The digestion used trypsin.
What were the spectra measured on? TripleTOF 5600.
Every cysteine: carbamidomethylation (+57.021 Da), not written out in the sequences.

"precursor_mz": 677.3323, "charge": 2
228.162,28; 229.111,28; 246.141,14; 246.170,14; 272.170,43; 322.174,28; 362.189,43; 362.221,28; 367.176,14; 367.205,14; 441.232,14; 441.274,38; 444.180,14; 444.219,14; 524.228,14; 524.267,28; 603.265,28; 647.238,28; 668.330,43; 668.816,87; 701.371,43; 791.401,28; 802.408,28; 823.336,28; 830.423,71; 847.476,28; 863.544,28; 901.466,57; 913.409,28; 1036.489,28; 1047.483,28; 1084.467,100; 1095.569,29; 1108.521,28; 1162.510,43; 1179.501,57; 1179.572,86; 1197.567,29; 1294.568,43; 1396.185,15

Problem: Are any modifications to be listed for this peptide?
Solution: Negative.

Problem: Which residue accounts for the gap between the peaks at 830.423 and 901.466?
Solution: The spacing of 71.043 matches alanine (A), whose residue mass is 71.037.

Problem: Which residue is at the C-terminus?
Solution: Arginine, R.

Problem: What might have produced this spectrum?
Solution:
- RINGPYEAYDR: 99%

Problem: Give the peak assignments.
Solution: b3-NH3 (367.205); p-H2O++ (668.330); p-NH3++ (668.816); b6 (701.371); b7 (830.423); b8 (901.466); y7 (913.409); b9-NH3 (1047.483); y9 (1084.467); b10-NH3 (1162.510); b10 (1179.572); y10 (1197.567)

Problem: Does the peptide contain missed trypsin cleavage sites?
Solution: 1, located after R1.

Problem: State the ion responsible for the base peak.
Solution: What appears at m/z 1084.467 is y9, namely the last 9 residues (NGPYEAYDR), charge 1+.